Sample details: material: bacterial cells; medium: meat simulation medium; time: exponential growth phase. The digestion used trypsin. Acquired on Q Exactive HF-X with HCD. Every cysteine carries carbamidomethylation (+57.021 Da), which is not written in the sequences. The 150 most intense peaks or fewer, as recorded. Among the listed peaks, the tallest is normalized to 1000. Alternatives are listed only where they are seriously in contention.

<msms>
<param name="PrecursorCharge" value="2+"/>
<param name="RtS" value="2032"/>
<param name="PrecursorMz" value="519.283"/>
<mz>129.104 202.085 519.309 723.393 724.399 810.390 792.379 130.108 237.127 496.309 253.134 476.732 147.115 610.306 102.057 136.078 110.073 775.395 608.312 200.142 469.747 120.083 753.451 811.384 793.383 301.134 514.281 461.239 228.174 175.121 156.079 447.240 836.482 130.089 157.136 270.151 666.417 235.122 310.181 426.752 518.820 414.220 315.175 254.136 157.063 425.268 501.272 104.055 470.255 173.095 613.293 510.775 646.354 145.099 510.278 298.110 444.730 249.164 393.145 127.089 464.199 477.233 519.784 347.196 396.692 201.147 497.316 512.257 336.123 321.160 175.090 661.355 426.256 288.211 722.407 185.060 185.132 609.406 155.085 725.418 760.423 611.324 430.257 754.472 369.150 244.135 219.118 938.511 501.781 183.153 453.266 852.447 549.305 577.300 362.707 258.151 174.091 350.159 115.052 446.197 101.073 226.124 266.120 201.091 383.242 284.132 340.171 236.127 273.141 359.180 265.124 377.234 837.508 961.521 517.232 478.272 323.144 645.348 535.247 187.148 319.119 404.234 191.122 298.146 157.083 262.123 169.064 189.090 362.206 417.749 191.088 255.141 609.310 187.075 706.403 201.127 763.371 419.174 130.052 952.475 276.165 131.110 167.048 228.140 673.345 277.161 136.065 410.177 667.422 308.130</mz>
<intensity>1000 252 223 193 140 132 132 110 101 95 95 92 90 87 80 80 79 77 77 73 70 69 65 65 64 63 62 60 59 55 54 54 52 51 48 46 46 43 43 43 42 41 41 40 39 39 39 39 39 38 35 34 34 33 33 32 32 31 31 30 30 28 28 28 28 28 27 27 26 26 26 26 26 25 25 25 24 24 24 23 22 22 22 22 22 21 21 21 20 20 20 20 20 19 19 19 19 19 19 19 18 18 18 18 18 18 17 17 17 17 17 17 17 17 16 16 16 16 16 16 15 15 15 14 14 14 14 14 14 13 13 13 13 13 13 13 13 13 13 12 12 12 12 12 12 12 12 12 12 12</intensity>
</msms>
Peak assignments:
147.115	y1
310.181	y2
447.240	y3
610.306	y4
723.393	y5
362.206	y5++
836.482	y6
202.085	b2
315.175	b3
129.104	y1-H2O
130.089	y1-NH3
185.060	b2-NH3
298.146	b3-NH3
174.091	a2
510.278	precursor-H2O++
510.775	precursor-NH3++
110.073	imm(H)
136.078	imm(Y)
130.108	y1-H2O 13C
131.110	y1-H2O 13C2
724.399	y5 13C
Proposed peptide: SNILYHYK - confident
Modified residues: none
Calculated monoisotopic mass: 1036.5342 Da
Matched intensity: 36%
Protein's organism: Brochothrix thermosphacta
Observed mass: 1036.551 Da